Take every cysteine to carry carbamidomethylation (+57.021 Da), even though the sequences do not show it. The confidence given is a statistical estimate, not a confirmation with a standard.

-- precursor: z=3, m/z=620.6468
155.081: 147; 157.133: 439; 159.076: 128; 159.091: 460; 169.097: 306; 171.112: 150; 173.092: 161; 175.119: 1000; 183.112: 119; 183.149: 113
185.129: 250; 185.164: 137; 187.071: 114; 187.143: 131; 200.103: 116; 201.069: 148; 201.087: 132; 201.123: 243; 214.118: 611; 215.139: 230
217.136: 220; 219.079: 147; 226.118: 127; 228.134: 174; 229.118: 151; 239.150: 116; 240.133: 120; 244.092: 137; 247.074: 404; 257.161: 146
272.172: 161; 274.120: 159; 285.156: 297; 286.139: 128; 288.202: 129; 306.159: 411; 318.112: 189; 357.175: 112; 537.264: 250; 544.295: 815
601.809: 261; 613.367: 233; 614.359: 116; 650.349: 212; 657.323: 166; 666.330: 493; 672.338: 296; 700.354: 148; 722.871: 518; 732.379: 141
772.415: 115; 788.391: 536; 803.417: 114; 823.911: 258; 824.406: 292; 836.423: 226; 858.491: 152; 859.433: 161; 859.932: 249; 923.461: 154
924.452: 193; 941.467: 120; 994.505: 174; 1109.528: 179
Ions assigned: 175.119 is y1; 544.295 is y10(2+); 601.809 is y11(2+); 666.330 is y12(2+); 722.871 is y13(2+); 788.391 is y14(2+); 823.911 is y15(2+); 859.433 is y16(2+); 214.118 is b3; 285.156 is b4; 657.323 is y12-H2O(2+); 257.161 is a4; 228.134 is GGL internal; 274.120 is AAM internal; 357.175 is GGLE internal; 824.406 is y15(2+) 13C; 859.932 is y16(2+) 13C
Candidate: AAAAMIEDGGLETALRDR, probability 0.90
Molecular formula: C76H130N24O28S; Calculated mass: 1858.9207 Da; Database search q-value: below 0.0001; Protein match: Xylose isomerase (xylA, Q5LV46); Location: 368-385; Organism: Ruegeria pomeroyi
Probable co-eluting peptide: MDASWIDQFK, charge 2, m/z 620.79; its peaks: 247.074 is b2; 318.112 is b3; 537.264 is y4; 650.349 is y5; 836.423 is y6; 923.461 is y7; 1109.528 is y9

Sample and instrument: The study's record names Alteromonas macleodii and Ruegeria pomeroyi DSS-3. Protein extracts, tryptic digest; trap and C18 Reprosil-Gold nanoLC column, 190 min formic acid/acetonitrile gradient; Orbitrap Fusion, orbitrap MS1 at 240000 resolution, data-dependent ion-trap MS/MS, label-free. The sample: strain: DSS-3; material: cells; medium: glucose + acetate. Enzymatic digestion was performed using trypsin. MS instrument: Orbitrap Fusion.